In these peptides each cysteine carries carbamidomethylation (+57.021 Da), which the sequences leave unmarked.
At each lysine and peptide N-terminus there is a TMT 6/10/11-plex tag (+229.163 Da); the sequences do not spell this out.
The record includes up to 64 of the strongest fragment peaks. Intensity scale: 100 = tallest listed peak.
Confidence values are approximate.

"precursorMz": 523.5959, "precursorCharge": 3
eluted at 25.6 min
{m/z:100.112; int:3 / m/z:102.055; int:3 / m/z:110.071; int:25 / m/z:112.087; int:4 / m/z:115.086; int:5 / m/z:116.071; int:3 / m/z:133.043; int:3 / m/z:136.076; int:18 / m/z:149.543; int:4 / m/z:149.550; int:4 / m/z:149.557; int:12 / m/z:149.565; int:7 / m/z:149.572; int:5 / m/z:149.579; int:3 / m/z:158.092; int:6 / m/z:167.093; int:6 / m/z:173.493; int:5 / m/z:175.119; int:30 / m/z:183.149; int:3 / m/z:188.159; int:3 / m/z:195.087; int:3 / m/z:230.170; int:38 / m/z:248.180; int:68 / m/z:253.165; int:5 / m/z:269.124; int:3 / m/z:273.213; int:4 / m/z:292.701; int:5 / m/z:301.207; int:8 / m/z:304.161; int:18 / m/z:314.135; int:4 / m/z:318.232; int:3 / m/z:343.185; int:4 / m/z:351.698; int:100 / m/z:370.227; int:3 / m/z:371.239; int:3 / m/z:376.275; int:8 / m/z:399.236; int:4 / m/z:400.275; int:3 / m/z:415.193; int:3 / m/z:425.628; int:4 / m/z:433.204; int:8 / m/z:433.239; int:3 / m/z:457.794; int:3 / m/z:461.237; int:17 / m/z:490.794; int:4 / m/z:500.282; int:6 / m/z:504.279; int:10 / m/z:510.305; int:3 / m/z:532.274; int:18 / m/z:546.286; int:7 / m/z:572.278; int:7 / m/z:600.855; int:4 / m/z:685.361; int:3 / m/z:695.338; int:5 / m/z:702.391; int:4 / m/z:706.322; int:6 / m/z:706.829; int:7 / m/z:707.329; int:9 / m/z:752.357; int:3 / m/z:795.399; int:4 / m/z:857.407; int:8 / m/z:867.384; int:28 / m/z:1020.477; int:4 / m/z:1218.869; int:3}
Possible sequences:
1. ACAYGDLREER, probability 99%
Mass error: +2.7 ppm; Share of listed intensity explained: 59%; Backbone bonds with an ion: 9 of 10; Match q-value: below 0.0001; Precursor neutral mass: 1567.766 Da; Residues whose order the peaks leave open: L7-R8
Assignments:
m/z 102.055: E immonium
m/z 112.087: R-NH3 immonium
m/z 133.043: C(cam) immonium
m/z 136.076: Y immonium
m/z 158.092: y1-NH3
m/z 175.119: y1
m/z 230.170: whole tag
m/z 273.213: a1
m/z 301.207: b1
m/z 304.161: y2
m/z 343.185: y5-NH3++
m/z 351.698: y5++
m/z 399.236: int LRE
m/z 415.193: y3-H2O
m/z 433.204: y3
m/z 433.239: a2
m/z 461.237: b2
m/z 504.279: a3
m/z 532.274: b3
m/z 572.278: y4-NH3
m/z 685.361: y5-NH3
m/z 695.338: b4
m/z 702.391: y5
m/z 752.357: b5
m/z 857.407: y7-NH3
m/z 867.384: b6
m/z 1020.477: y8-NH3

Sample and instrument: The sample comes from Sus scrofa domesticus. The study asks how low cumulative doses of doxorubicin affect the myocardium of pigs with pre-existing left ventricular pressure overload from aortic banding. Sixteen pigs were split into control, doxorubicin, banding and banding plus doxorubicin groups, and the heart tissue was analysed by TMT10plex quantitative proteomics, with groups mixed within each multiplex run. Sample conditions: strain: Large White; material: myocardial tissue. The peptides come from proteins digested with trypsin. Fragmentation: HCD; instrument: Orbitrap Fusion.